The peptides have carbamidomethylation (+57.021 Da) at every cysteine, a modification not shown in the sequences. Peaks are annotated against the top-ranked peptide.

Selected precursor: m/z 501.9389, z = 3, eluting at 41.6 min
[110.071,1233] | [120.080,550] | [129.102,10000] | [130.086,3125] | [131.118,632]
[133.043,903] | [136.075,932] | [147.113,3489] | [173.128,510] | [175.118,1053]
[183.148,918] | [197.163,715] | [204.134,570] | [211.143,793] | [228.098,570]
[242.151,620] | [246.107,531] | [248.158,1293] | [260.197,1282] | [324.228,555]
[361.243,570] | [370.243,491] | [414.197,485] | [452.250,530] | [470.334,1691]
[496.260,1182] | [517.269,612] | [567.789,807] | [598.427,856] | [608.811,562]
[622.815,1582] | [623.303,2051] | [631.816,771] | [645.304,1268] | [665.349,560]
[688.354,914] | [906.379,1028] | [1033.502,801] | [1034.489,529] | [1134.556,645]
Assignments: 147.11 (y1), 260.20 (y2), 470.33 (y4), 598.43 (y5), 1033.50 (y8), 517.27 (y8^2+), 1134.56 (y9), 567.79 (y9^2+), 631.82 (y10^2+), 688.35 (y11^2+), 370.24 (b3), 906.38 (b7), 1034.49 (b8), 622.82 (b10^2+), 129.10 (y1-H2O), 130.09 (y1-NH3), 623.30 (y10-NH3^2+), 496.26 (parent-NH3^3+), 183.15 (PL-CO internal), 211.14 (PL internal), 242.15 (LQ internal), 324.23 (PLL internal), 133.04 (Imm-C(cam))
Proposed peptide: KLQTCCDKPLLK
Confidence: 99%
Molecular formula: C64H114N18O19S2
Calculated monoisotopic mass: 1502.7949 Da
Precursor mass error: -0.0 ppm
Bonds covered: 8 of 11
Protein match: Albumin (Alb, P07724)
Protein positions: 298-309
Precursor neutral mass: 1502.795 Da
Termini: one end was not made by the enzyme
Order taken from the database: C5-D7, P9-L10

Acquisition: Sampled organism(s): Mus musculus. Sample details: genotype: wild type; material: lung; extract: integral membrane fraction (carbonate-extracted); time: adult. Digested with trypsin.